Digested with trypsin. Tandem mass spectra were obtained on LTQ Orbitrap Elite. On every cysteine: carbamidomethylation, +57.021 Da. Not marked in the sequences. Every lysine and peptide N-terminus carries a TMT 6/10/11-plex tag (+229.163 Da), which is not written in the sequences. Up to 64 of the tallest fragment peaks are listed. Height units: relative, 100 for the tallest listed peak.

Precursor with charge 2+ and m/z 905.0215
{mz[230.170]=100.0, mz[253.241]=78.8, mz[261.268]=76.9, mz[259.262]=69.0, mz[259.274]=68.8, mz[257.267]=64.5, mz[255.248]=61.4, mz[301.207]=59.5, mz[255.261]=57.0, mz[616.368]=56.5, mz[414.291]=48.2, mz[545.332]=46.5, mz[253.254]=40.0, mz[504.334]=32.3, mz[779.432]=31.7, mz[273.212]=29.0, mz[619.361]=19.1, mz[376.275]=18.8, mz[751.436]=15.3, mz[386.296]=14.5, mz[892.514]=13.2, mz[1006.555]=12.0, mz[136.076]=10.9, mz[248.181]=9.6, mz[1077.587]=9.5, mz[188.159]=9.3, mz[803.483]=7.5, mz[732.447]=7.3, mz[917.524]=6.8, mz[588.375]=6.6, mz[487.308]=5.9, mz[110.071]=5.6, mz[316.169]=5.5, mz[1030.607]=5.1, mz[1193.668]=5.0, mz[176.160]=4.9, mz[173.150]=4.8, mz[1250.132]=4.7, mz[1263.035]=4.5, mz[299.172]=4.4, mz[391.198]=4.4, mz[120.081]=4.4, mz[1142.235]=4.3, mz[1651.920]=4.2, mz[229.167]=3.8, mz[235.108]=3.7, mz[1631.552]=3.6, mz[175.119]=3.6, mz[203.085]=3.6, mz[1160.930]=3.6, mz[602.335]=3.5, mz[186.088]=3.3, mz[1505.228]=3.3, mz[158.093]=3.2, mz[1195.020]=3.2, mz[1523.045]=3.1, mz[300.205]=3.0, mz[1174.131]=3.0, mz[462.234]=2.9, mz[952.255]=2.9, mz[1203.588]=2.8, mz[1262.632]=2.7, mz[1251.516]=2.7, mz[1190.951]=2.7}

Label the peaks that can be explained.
{"y1 +K": 376.275, "y2 +Q": 504.334, "y3 +D": 619.361, "y4 +I": 732.447, "y5 +A": 803.483, "y6 +N": 917.524, "y7 +L": 1030.607, "y8 +Y": 1193.668, "b1 +A": 301.207, "b2 +I": 414.291, "b3 +M": 545.332, "b4 +A": 616.368, "b5 +Y": 779.432, "b6 +L": 892.514, "b7 +N": 1006.555, "b8 +A": 1077.587, "y2-NH3": 487.308, "y3-NH3": 602.335, "a1": 273.212, "a2": 386.296, "a4": 588.375, "a5": 751.436, "int(LNA)": 299.172, "int(IMA)": 316.169, "int(YLN)": 391.198, "int(AYLN)": 462.234, "imm Y": 136.076, "cleaved tag": 230.170}

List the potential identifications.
{"AIMAYLNAIDQK": "secure"}

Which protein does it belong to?
Glycine cleavage system P protein (MGAL_10B068987, A0A8B6EPE6), residues 239 to 250.

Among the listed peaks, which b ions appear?
b1, b2, b3, b4, b5, b6, b7 and b8.

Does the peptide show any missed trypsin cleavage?
Missed cleavages: none.

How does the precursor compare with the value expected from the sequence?
The m/z should be 905.0209 in theory, so the error is +0.7 ppm.